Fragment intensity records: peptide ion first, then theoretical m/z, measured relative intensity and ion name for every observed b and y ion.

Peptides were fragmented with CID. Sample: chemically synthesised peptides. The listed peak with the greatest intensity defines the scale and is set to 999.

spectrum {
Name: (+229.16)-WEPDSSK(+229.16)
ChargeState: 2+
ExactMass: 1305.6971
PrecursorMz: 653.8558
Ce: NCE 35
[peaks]
[376.276:100] (y1),[416.250:260] (b1),[463.308:60] (y2),[545.292:829] (b2),[550.340:839] (y3)
[642.345:40] (b3),[665.367:50] (y4),[757.372:629] (b4),[762.419:999] (y5),[844.404:30] (b5)
[891.462:220] (y6),[931.436:30] (b6)
}

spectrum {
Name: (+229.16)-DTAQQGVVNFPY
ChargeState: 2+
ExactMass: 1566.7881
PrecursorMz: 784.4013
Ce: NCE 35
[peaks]
[279.134:330] (y2),[345.197:40] (b1),[426.202:110] (y3),[446.245:10] (b2),[517.282:30] (b3)
[540.245:50] (y4),[639.314:180] (y5),[645.341:999] (b4),[738.382:30] (y6),[773.399:40] (b5)
[795.404:10] (y7),[830.421:30] (b6),[923.462:40] (y8),[929.489:420] (b7),[1028.557:280] (b8)
[1051.521:20] (y9),[1142.600:150] (b9),[1289.669:559] (b10)
}

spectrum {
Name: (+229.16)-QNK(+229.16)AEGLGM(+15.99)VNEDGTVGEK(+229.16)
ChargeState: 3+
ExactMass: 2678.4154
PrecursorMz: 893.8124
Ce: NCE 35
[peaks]
[376.276:200] (y1),[505.318:67] (y2),[515.308:400] (b5(2+)),[543.819:133] (b6(2+)),[562.340:599] (y3)
[600.361:266] (b7(2+)),[628.872:266] (b8(2+)),[661.408:266] (y4),[702.389:400] (b9(2+)),[751.924:400] (b10(2+))
[762.456:133] (y5),[808.945:133] (b11(2+)),[819.477:999] (y6),[829.530:133] (b3),[900.567:133] (b4)
[930.980:999] (b13(2+)),[934.504:266] (y7),[959.491:67] (b14(2+)),[1010.015:266] (b15(2+)),[1029.609:133] (b5)
[1059.549:266] (b16(2+)),[1063.547:133] (y8),[1152.581:200] (b18(2+)),[1161.604:67] (y18(2+)),[1177.590:266] (y9)
[1199.715:67] (b7),[1276.658:67] (y10)
}

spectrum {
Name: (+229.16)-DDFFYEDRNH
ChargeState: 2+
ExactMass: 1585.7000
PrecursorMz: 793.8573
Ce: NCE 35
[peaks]
[270.120:10] (y2),[345.197:410] (b1),[417.180:30] (y6(2+)),[426.221:240] (y3),[460.224:889] (b2)
[541.248:190] (y4),[607.292:100] (b3),[621.762:30] (y9(2+)),[659.301:380] (b8(2+)),[670.290:40] (y5)
[716.323:999] (b9(2+)),[754.361:519] (b4),[833.354:90] (y6),[917.424:200] (b5),[980.422:150] (y7)
[1046.467:659] (b6),[1127.490:679] (y8),[1161.494:819] (b7),[1242.517:170] (y9),[1317.595:70] (b8)
[1431.638:80] (b9)
}

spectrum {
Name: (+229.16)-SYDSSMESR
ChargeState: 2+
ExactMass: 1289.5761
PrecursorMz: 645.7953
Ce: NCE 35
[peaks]
[262.151:370] (y2),[317.202:80] (b1),[348.653:10] (y6(2+)),[391.194:10] (y3),[480.266:80] (b2)
[487.698:20] (y8(2+)),[522.234:40] (y4),[595.292:999] (b3),[609.266:60] (y5),[682.325:50] (b4)
[696.298:939] (y6),[769.357:110] (b5),[811.325:70] (y7),[900.397:160] (b6),[974.388:110] (y8)
[1029.440:539] (b7),[1116.472:120] (b8)
}

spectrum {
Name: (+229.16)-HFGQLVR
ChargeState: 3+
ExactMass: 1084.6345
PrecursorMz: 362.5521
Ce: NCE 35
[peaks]
[175.119:260] (y1),[184.118:80] (b1(2+)),[194.139:30] (y3(2+)),[257.652:380] (b2(2+)),[274.187:370] (y2)
[286.163:779] (b3(2+)),[350.192:999] (b4(2+)),[367.229:869] (b1),[387.271:889] (y3),[406.734:300] (b5(2+))
[456.269:40] (b6(2+)),[514.298:100] (b2),[515.330:719] (y4),[571.319:180] (b3),[572.352:679] (y5)
[699.378:60] (b4),[719.420:50] (y6)
}